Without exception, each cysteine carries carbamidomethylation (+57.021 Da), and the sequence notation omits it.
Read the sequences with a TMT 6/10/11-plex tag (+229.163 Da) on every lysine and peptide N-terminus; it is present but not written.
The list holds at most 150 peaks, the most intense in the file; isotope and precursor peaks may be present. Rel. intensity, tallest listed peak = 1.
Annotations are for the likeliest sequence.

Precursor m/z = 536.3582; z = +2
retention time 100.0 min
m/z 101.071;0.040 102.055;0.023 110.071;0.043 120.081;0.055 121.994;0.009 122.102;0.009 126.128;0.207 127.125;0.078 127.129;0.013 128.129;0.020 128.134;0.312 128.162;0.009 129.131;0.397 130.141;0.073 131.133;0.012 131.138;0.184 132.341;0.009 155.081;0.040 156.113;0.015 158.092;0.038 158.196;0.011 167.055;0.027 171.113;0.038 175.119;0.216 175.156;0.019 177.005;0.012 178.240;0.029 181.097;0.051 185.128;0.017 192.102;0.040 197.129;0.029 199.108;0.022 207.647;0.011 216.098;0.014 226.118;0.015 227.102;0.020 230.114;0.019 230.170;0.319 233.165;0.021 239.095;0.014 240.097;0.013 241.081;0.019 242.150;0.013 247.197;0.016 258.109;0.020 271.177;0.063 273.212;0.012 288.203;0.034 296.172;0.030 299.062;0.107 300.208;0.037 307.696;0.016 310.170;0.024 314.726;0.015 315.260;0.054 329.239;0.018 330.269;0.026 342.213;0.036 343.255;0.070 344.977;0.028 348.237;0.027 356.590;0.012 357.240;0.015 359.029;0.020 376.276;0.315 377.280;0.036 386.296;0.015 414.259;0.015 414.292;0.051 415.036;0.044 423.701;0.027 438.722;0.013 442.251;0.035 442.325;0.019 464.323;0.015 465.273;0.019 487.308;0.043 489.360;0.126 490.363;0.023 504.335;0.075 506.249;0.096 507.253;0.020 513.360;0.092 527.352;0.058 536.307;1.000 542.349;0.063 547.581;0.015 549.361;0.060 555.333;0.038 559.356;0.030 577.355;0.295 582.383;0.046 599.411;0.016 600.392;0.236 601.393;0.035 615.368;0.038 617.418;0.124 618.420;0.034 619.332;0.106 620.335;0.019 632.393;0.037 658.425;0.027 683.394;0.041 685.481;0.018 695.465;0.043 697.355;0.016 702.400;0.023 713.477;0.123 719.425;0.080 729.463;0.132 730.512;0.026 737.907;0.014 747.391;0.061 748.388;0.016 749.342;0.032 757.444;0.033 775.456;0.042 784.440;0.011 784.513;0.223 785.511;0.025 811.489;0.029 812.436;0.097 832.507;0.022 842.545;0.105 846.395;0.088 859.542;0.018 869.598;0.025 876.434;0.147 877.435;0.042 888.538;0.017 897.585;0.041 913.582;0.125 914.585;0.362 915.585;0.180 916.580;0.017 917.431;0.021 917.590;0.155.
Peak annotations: y_1 +R = 175.119 | y_2 +L = 288.203 | y_5 +SIA = 559.356 | y_6 +V = 658.425 | y_7 +A = 729.463 | b_1 +L = 343.255 | b_2 +A = 414.292 | b_3 +V = 513.360 | b_4 +S = 600.392 | b_5 +I = 713.477 | b_6 +A = 784.513 | y_1-NH3 = 158.092 | y_2-NH3 = 271.177 | y_3-NH3 = 342.213 | b_4-H2O = 582.383 | b_5-H2O = 695.465 | a_1 = 315.260 | a_2 = 386.296 | a_5 = 685.481 | prec-H2O^2 = 527.352 | whole tag = 230.170 | reporter = 126.128 | reporter = 127.125 | reporter = 127.129 | reporter = 128.129 | reporter = 128.134 | reporter = 129.131 | reporter = 130.141 | reporter = 131.133 | reporter = 131.138 | b_4+i = 601.393 | b_6+i = 785.511
Peptide matches: {"LAVSIALR": 0.99}
PTMs: only the fixed ones
Formula: C46[13C]4H91N12[15N]O12
Precursor mass error: +0.4 ppm
Explained intensity: 36%
Cleavages seen: 7 of 7
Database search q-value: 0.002
From protein: Acyl-coenzyme A oxidase (ACOX3, A0ABI7Z2U2)
Precursor neutral mass: 1070.702 Da
Order taken from the database: none

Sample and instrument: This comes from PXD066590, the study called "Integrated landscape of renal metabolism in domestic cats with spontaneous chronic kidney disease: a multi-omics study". Taxon: Felis catus. Experimental condition: material: kidney medulla. Peptides were produced with trypsin as the protease. Analysis was carried out on Orbitrap Fusion Lumos.